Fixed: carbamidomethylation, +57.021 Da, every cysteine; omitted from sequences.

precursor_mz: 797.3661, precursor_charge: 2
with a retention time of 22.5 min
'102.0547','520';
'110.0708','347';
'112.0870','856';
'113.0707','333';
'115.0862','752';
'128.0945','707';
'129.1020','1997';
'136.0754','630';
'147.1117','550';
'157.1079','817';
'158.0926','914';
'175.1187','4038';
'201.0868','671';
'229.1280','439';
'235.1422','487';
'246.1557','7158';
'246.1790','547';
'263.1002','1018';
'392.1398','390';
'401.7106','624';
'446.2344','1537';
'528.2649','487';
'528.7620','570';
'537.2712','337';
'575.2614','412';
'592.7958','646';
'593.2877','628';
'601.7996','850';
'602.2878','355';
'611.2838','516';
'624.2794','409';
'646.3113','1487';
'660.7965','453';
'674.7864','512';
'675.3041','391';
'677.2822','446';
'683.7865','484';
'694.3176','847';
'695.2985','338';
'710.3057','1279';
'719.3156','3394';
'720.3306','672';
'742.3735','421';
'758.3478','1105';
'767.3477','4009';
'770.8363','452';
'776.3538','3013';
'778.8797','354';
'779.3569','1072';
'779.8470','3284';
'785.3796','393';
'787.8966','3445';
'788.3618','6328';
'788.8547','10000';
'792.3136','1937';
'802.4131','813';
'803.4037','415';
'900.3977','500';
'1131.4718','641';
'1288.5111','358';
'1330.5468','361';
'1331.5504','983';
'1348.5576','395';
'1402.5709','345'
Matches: {"[+27.9949]-YAEERDRAEAEAR": "fairly confident"}
Monoisotopic mass: 1592.7179 Da | Error: -0.2 ppm | Backbone bonds with an ion: 9 of 12 | Neutral mass: 1592.718 Da
Interpreted peaks: 175.1187 (y1) | 246.1557 (y2) | 446.2344 (y4) | 646.3113 (y6) | 802.4131 (y7) | 401.7106 (y7++) | 537.2712 (y9++) | 601.7996 (y10++) | 263.1002 (b2) | 392.1398 (b3) | 677.2822 (b5) | 792.3136 (b6) | 1348.5576 (b11) | 674.7864 (b11++) | 710.3057 (b12++) | 157.1079 (y1-H2O) | 158.0926 (y1-NH3) | 229.1280 (y2-NH3) | 785.3796 (y7-NH3) | 900.3977 (y8-NH3) | 528.2649 (y9-H2O++) | 528.7620 (y9-NH3++) | 592.7958 (y10-H2O++) | 593.2877 (y10-NH3++) | 1131.4718 (b9-NH3) | 1330.5468 (b11-H2O) | 1331.5504 (b11-NH3) | 1402.5709 (b12-NH3) | 788.3618 (parent-H2O++) | 788.8547 (parent-NH3++) | 201.0868 (internal-AE) | 102.0547 (immonium E) | 112.0870 (immonium R-NH3) | 136.0754 (immonium Y)

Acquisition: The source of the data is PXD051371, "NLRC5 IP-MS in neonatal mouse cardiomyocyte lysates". The sample was taken from Mus musculus. Enzyme used for proteolysis: trypsin. Recorded with HCD fragmentation (instrument: Q Exactive HF).